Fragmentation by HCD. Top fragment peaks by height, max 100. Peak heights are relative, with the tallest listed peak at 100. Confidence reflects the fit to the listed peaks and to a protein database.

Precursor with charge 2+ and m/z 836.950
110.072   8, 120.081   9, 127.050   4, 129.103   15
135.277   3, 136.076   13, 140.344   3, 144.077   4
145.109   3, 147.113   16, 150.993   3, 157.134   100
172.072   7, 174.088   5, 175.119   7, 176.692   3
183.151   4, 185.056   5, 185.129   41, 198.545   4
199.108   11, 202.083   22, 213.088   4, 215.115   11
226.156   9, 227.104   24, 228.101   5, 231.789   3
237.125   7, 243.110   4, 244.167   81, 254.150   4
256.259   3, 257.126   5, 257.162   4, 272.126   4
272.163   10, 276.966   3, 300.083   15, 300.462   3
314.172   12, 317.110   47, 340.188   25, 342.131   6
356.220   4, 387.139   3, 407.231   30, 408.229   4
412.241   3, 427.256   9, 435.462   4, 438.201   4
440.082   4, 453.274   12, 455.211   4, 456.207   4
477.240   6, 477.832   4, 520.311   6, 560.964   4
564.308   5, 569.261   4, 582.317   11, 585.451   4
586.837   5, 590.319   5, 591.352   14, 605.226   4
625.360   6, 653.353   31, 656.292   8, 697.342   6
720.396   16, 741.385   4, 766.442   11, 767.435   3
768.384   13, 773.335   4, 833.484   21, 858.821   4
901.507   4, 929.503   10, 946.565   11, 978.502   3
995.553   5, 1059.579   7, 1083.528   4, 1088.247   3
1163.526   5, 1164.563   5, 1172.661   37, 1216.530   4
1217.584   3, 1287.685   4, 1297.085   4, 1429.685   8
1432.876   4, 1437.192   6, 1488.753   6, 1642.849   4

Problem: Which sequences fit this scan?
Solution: AISNDPELLEALYPK
ID confidence: 99%

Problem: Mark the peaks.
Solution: [(129.103, "y1-H2O+"), (136.076, "imm Y"), (147.113, "y1+"), (157.134, "a2+"), (174.088, "internal SN-CO"), (185.129, "b2+"), (199.108, "internal PE-CO"), (202.083, "internal SN"), (213.088, "internal DP"), (226.156, "y2-H2O+"), (227.104, "internal PE"), (244.167, "y2+"), (254.150, "b3-H2O+"), (272.163, "b3+"), (314.172, "internal LEA"), (317.110, "internal SND"), (340.188, "internal PEL"), (342.131, "internal DPE"), (356.220, "internal ELL"), (407.231, "y3+"), (427.256, "internal LLEA"), (453.274, "internal PELL"), (477.240, "internal EALY"), (520.311, "y4+"), (582.317, "internal PELLE"), (586.837, "y10++"), (591.352, "y5+"), (653.353, "internal PELLEA"), (720.396, "y6+"), (833.484, "y7+"), (946.565, "y8+"), (1172.661, "y10+"), (1287.685, "y11+"), (1488.753, "y13+")]

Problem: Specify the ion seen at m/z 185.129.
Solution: It is b2+ at m/z 185.129: the first 2 residues (AI), charge 1+.